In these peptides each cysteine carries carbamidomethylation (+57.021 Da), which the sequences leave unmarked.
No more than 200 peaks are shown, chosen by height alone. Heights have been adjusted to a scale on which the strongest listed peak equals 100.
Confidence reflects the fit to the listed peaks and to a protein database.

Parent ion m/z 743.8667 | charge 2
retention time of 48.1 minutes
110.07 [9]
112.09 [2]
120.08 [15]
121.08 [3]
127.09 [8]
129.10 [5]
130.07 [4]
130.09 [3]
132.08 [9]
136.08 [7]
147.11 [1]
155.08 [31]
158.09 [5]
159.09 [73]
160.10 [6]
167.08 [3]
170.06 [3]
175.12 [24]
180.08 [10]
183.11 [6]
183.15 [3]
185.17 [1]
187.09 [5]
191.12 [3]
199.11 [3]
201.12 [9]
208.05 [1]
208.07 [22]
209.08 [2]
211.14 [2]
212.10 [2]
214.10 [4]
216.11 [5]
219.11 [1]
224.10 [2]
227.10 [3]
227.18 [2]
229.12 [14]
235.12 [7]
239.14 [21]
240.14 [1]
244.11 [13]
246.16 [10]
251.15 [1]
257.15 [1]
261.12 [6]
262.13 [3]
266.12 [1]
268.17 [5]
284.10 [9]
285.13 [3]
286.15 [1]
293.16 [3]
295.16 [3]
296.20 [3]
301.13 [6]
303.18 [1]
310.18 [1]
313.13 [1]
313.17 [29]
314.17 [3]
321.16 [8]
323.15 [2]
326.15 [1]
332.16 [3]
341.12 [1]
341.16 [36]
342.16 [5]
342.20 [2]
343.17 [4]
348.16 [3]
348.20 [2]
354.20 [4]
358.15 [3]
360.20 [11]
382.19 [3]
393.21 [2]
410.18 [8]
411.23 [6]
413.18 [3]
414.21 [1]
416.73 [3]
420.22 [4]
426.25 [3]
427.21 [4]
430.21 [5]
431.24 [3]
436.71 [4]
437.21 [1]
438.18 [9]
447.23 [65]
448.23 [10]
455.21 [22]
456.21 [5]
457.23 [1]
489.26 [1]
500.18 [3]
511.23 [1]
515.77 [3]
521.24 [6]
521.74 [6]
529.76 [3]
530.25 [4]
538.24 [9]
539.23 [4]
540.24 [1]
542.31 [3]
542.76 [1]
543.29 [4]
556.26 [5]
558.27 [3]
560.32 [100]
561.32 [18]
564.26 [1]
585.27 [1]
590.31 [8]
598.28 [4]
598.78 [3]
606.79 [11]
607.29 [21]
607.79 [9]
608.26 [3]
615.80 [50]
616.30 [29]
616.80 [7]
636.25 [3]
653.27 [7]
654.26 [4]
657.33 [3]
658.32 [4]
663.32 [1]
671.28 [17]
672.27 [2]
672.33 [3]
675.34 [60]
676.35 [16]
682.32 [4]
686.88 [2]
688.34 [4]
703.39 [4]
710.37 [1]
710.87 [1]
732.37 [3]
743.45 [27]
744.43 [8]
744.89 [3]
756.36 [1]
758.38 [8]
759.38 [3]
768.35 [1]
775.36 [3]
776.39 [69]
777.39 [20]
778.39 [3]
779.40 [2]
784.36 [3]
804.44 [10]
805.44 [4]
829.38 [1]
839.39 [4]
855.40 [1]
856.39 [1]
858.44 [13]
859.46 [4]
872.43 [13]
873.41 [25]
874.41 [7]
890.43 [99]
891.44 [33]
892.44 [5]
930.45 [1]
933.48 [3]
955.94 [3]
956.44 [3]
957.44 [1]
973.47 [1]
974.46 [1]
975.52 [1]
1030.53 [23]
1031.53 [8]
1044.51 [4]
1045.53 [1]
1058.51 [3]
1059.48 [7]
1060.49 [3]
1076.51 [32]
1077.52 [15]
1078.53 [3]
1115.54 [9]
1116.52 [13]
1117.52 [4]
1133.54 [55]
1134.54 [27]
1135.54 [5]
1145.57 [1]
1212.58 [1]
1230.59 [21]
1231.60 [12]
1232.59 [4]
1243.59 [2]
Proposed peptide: [Acetyl]-TLPGWNTDISNAR
Estimated confidence: confident
Modifications: acetylation on the N-terminus
Chemical formula: C64H99N19O22
Monoisotopic mass: 1485.7212 Da
Backbone bonds with an ion: 12 of 12
From protein: Adenylosuccinate synthetase isozyme 2 (ADSS2, P30520)
Taxon: Homo sapiens
Neutral mass: 1485.719 Da
Stretches of unproven order: none
Annotation: R-NH3 immonium = 112.09; internal PG-CO = 127.09; internal PG = 155.08; y1-NH3 = 158.09; W immonium = 159.09; W immonium isotope = 160.10; y1 = 175.12; internal IS-H2O = 183.11; internal LP-CO = 183.15; internal IS = 201.12; internal LP = 211.14; internal GW-CO = 216.11; internal DI = 229.12; b2-H2O = 239.14; internal GW = 244.11; y2 = 246.16; b2 = 257.15; internal LPG = 268.17; internal WN = 301.13; internal PGW = 341.16; internal PGW isotope = 342.16; y3-NH3 = 343.17; b3 = 354.20; internal GWN = 358.15; y3 = 360.20; b4-H2O = 393.21; b4 = 411.23; y4-NH3 = 430.21; y8-H2O 2+ = 436.71; y8-NH3 2+ = 437.21; y4 = 447.23; y4 isotope = 448.23; internal PGWN = 455.21; internal PGWN isotope = 456.21; y9-H2O 2+ = 529.76; y9-NH3 2+ = 530.25; y5-NH3 = 543.29; y10-H2O 2+ = 558.27; y5 = 560.32; y5 isotope = 561.32; y11-H2O 2+ = 606.79; y11-NH3 2+ = 607.29; y11-NH3 2+ isotope = 607.79; y11 2+ = 615.80; y11 2+ isotope = 616.30; y11 2+ 2nd isotope = 616.80; y6-H2O = 657.33; y6-NH3 = 658.32; internal PGWNTD = 671.28; y12 2+ = 672.33; y6 = 675.34; y6 isotope = 676.35; y7-H2O = 758.38; y7-H2O isotope = 759.38; y7 = 776.39; y7 isotope = 777.39; y7 2nd isotope = 778.39; y7 3rd isotope = 779.40; y8-H2O = 872.43; y8-NH3 = 873.41; y8-NH3 isotope = 874.41; y8 = 890.43; y8 isotope = 891.44; y8 2nd isotope = 892.44; y9-H2O = 1058.51; y9-NH3 = 1059.48; y9-NH3 isotope = 1060.49; y9 = 1076.51; y9 isotope = 1077.52; y9 2nd isotope = 1078.53; y10-NH3 = 1116.52; y10-NH3 isotope = 1117.52; y10 = 1133.54; y10 isotope = 1134.54; y10 2nd isotope = 1135.54; y11-H2O = 1212.58; y11 = 1230.59; y11 isotope = 1231.60

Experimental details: Species sampled: Homo sapiens. The protein sample was treated with trypsin for digestion. Precursor fragmentation: HCD.